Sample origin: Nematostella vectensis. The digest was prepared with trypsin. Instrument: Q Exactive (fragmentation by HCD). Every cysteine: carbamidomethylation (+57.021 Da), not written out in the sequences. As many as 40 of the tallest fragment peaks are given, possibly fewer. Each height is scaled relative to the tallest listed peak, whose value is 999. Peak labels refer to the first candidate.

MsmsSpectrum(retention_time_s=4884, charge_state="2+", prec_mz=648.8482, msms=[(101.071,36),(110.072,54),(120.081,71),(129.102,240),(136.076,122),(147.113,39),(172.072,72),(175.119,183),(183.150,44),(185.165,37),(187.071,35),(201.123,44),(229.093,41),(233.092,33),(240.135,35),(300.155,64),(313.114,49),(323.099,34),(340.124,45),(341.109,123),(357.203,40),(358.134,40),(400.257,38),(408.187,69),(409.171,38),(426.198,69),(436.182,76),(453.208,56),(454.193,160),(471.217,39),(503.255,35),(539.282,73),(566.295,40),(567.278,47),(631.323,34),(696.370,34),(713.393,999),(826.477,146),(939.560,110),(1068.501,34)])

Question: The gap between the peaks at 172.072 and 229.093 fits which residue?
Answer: A residue mass of 57.021, that of glycine (G), matches the observed gap of 57.021.

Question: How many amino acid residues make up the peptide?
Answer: Number of residues: 12.

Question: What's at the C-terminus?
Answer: Arginine [R].

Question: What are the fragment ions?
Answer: 175.119 [y1+], 503.255 [y4+], 713.393 [y6+], 357.203 [y6++], 826.477 [y7+], 939.560 [y8+], 172.072 [b2+], 229.093 [b3+], 358.134 [b4+], 471.217 [b5+], 696.370 [y6-NH3+], 340.124 [b4-H2O+], 341.109 [b4-NH3+], 453.208 [b5-H2O+], 454.193 [b5-NH3+], 566.295 [b6-H2O+], 567.278 [b6-NH3+], 187.071 [internal GE], 300.155 [internal GEL], 539.282 [internal PIVND]

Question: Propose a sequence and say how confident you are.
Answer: {"GNGELIPIVNDR": "98%"}

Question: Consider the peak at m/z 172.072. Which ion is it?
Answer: Assignment for m/z 172.072: b2+, i.e. the first 2 residues (GN), charge 1+.